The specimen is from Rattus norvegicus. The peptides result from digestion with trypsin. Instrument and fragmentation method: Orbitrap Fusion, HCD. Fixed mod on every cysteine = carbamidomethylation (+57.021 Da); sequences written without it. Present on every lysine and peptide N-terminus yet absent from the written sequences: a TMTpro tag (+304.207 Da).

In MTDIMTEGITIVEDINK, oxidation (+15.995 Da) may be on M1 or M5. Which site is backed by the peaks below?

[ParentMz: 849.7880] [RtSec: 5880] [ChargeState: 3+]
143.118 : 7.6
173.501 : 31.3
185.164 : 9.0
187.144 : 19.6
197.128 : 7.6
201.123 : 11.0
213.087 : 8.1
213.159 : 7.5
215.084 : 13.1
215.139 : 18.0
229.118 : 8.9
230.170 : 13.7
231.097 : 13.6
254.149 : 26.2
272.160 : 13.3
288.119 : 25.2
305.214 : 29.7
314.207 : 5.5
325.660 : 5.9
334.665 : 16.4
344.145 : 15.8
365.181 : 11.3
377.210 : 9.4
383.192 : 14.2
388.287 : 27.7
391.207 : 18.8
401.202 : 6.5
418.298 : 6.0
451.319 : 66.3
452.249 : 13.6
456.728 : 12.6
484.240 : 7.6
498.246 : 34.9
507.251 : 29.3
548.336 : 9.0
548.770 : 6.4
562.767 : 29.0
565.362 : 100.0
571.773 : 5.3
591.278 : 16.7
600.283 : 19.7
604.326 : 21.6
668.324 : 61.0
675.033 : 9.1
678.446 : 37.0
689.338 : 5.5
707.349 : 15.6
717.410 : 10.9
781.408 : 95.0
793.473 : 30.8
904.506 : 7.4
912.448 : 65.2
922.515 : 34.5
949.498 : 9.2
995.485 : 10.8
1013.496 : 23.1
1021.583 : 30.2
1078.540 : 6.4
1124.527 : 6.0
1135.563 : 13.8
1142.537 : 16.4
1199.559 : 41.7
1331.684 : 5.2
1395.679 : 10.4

The observation of b1 at 452.249, b3 at 668.324 and b4 at 781.408 is consistent with M1 and inconsistent with M5. M1 is the modified position, so the peptide reads M[Oxidation]TDIMTEGITIVEDINK.

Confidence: firm, 99%
Marked peaks: IV-CO internal 185.164, IT-CO internal 187.144, IT-H2O internal 197.128, DI-CO internal 201.123, TE-H2O internal 213.087, IV internal 213.159, IT internal 215.139, DI internal 229.118, TE internal 231.097, GIT-H2O internal 254.149, GIT internal 272.160, TEG internal 288.119, intact tag 305.214, TIV internal 314.207, VED internal 344.145, TEGI internal 401.202, y1 451.319, b1 452.249, y2-NH3 548.336, y2 565.362, b3-CH4SO 604.326, b3 668.324, y3 678.446, b4-CH4SO 717.410, b4 781.408, y4 793.473, y5-H2O 904.506, b5 912.448, y5 922.515, b6-CH4SO 949.498, b6-H2O 995.485, b6 1013.496, y6 1021.583, b7-CH4SO 1078.540, b7-H2O 1124.527, b8-CH4SO 1135.563, b7 1142.537, b8 1199.559, b10-H2O 1395.679